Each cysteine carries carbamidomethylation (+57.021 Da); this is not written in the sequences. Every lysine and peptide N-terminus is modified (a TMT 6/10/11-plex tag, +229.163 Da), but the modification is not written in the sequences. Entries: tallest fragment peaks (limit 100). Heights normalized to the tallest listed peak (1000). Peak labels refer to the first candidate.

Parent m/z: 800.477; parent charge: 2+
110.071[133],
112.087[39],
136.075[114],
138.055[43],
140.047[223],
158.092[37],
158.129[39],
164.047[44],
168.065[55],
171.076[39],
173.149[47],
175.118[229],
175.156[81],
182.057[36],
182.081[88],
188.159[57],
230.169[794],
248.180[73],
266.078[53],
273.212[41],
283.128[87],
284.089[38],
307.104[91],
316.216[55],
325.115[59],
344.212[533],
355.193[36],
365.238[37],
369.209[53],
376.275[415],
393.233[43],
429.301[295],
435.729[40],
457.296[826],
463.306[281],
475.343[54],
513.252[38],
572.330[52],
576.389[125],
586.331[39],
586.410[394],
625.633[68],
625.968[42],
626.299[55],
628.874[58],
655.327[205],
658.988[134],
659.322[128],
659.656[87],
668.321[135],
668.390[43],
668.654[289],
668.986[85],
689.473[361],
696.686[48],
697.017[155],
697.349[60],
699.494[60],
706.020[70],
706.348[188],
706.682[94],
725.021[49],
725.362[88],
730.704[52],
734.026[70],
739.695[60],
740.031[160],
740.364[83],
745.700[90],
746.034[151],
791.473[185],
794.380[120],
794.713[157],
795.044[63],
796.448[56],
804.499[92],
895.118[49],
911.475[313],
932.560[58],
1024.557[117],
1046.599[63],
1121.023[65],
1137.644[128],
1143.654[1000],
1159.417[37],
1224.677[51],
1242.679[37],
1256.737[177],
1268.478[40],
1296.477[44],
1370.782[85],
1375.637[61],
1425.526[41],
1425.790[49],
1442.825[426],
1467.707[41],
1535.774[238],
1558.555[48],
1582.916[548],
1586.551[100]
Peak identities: 376.28 (y1 +K) | 463.31 (y2 +S) | 576.39 (y3 +L) | 689.47 (y4 +L) | 804.50 (y5 +D) | 932.56 (y6 +Q) | 1046.60 (y7 +N) | 1143.65 (y8 +P) | 572.33 (y8^2) | 1256.74 (y9 +L) | 628.87 (y9^2) | 344.21 (b1 +N) | 457.30 (b2 +L) | 668.39 (b4 +PN) | 796.45 (b5 +Q) | 911.48 (b6 +D) | 1024.56 (b7 +L) | 1137.64 (b8 +L) | 1224.68 (b9 +S) | 316.22 (a1) | 429.30 (a2) | 791.47 (precursor-18^2) | 230.17 (tag ion)
Peptide call: NLPNQDLLSK - 99%
PTMs: only the fixed ones
Calculated mass: 1598.9398 Da
Backbone bonds with an ion: 9 of 9
Species: Nematostella vectensis
Measured neutral mass: 1598.939 Da
Specificity: one end was not made by the enzyme
Order not shown by the fragments: none

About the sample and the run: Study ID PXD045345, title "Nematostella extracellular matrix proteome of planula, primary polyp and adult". The sample was sourced from Nematostella vectensis. Experimental condition: material: decellularized mesoglea (extracellular matrix). The digesting enzyme was trypsin. Recorded on Q Exactive.